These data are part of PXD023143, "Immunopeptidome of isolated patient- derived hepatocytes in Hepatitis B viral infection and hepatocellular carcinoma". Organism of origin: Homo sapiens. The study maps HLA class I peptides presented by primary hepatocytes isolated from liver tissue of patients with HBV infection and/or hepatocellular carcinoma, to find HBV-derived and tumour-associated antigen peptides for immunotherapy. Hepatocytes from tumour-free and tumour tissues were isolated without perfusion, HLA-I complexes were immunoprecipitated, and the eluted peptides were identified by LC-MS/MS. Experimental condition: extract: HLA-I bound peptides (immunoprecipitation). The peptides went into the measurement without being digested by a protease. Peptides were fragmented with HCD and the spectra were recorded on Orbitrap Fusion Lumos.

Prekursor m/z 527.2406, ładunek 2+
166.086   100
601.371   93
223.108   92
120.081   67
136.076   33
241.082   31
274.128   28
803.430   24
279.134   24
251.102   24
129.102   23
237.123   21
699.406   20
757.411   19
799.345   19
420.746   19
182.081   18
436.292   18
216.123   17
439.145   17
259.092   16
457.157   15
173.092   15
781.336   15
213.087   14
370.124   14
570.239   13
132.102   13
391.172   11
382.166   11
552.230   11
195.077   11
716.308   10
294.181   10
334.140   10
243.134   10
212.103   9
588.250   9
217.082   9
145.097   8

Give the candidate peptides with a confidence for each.
  EEESLQTAF	0.99

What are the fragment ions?
- imm. F, 120.081
- y1, 166.086
- y2, 237.123
- b2-H2O, 241.082
- b2, 259.092
- b3-H2O, 370.124
- b4-H2O, 457.157
- b5-H2O, 570.239
- b5, 588.250
- b6, 716.308
- b7-H2O, 799.345

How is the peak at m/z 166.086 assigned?
You are looking at y1 at m/z 166.086, which corresponds to the last residue (F), charge 1+.

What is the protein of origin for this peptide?
Oxidative stress-responsive serine-rich protein 1 (OSER1, Q9NX31), residues 9 to 17.

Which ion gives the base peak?
The ion y1 gives the peak at m/z 166.086; it corresponds to the last residue (F), charge 1+.

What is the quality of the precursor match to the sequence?
theoretical_mz=527.2404; error=+0.4 ppm.